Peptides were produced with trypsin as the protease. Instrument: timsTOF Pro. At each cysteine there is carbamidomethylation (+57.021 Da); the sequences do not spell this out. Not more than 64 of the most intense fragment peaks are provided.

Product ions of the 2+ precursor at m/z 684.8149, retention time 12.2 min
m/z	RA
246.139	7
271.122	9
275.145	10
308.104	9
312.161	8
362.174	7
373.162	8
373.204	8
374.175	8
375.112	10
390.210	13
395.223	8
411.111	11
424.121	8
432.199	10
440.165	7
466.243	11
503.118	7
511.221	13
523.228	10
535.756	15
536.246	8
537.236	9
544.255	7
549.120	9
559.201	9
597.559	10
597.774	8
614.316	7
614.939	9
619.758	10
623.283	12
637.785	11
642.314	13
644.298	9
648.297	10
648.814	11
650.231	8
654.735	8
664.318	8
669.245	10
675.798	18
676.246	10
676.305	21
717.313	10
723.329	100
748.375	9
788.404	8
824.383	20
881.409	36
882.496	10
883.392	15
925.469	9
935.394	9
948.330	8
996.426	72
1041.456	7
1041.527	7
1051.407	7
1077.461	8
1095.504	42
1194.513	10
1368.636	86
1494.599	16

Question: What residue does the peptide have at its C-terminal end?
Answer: Arginine, i.e. R.

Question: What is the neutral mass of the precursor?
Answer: Mass (neutral) 1367.615 Da, computed as (m/z − 1.00728) × 2.

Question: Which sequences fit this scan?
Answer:
1) SSVVDGTPCHPGR	0.99

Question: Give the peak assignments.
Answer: 312.161 y3-NH3, 362.174 y6 2+, 373.204 b4, 432.199 y8-H2O 2+, 466.243 y4, 597.774 b12 2+, 676.305 prec-NH3 2+, 723.329 y6, 824.383 y7, 881.409 y8, 996.426 y9, 1095.504 y10, 1194.513 b12, 1368.636 prec